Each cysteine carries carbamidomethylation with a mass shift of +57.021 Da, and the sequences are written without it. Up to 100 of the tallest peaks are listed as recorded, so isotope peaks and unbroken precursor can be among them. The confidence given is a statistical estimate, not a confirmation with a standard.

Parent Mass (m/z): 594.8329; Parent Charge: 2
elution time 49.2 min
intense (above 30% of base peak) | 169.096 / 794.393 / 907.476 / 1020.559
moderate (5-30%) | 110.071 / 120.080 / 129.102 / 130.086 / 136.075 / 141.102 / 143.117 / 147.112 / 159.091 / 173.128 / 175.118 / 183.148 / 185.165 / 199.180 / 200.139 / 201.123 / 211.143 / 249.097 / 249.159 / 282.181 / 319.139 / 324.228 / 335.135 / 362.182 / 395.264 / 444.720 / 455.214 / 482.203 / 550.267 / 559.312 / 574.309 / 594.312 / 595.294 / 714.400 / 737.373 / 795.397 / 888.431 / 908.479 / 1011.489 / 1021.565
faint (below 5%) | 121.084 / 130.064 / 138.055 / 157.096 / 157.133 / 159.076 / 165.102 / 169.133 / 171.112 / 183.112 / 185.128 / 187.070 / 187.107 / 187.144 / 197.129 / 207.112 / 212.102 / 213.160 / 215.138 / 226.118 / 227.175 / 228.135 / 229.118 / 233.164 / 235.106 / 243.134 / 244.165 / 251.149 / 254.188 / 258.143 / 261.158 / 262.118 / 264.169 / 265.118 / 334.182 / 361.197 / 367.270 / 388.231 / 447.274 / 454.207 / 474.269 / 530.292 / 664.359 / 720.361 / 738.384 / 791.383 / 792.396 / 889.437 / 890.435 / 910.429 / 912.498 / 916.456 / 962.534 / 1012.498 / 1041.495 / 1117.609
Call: APILGYWNVR
Posterior probability: 99%
PTMs: none
Elemental formula: C57H85N15O13
Precursor error: +5.1 ppm
Explained intensity: 58%
Backbone bonds with an ion: 8 of 9
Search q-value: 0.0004
Ions assigned:
136.075 → immonium Y
141.102 → a2
143.117 → int. LG-CO
159.091 → immonium W
169.096 → b2
171.112 → int. LG
175.118 → y1
183.148 → int. PI-CO
199.180 → int. IL-CO
211.143 → int. PI
227.175 → int. IL
254.188 → a3
264.169 → b3-H2O
282.181 → b3
324.228 → int. PIL
367.270 → a4
388.231 → y3
395.264 → b4
559.312 → y9++
574.309 → y4
737.373 → y5
794.393 → y6
795.397 → y6 13C
907.476 → y7
908.479 → y7 13C
1020.559 → y8
1021.565 → y8 13C
1117.609 → y9

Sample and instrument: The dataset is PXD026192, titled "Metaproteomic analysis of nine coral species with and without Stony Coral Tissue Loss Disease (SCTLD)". Experimental condition: organism: Dichocoenia stokesii; material: coral nubbin (tissue with skeleton). The proteins underwent trypsin digestion. Note that the instrument was Orbitrap Fusion Lumos.